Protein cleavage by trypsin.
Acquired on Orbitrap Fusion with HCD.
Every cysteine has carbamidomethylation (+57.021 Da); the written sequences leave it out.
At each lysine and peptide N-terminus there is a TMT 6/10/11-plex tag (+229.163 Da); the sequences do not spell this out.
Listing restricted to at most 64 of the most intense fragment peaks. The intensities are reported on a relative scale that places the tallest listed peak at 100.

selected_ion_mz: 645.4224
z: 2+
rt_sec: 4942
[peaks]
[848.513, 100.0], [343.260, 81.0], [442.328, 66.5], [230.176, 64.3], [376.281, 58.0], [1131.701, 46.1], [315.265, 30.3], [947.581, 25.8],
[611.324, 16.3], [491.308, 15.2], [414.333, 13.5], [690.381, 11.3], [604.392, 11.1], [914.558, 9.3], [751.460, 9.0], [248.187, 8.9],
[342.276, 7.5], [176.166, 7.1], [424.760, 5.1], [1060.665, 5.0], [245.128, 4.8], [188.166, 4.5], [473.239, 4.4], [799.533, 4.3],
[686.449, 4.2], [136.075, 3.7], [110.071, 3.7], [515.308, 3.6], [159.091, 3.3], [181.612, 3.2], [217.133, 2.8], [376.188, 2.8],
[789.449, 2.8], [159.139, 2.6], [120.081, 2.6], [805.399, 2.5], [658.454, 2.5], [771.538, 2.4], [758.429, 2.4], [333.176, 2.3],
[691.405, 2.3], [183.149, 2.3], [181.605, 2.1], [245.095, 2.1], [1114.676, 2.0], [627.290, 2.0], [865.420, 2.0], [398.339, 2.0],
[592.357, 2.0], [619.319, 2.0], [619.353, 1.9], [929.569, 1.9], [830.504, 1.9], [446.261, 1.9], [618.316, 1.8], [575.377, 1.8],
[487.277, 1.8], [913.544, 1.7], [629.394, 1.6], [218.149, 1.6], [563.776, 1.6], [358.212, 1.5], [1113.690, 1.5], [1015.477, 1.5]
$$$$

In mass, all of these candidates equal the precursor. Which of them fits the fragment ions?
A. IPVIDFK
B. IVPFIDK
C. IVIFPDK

Chosen: B (IVPFIDK). Counting the matched b and y ions gives 5 for A, 12 for B and 9 for C.

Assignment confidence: 99%
Assigned peaks: 120.081 = imm F; 217.133 = PF-CO internal; 245.128 = PF internal; 315.265 = a1; 343.260 = b1; 376.188 = FID internal; 376.281 = y1; 414.333 = a2; 424.760 = y5^2+; 442.328 = b2; 491.308 = y2; 604.392 = y3; 658.454 = a4; 686.449 = b4; 751.460 = y4; 771.538 = a5; 799.533 = b5; 830.504 = y5-H2O; 848.513 = y5; 914.558 = b6; 929.569 = y6-H2O; 947.581 = y6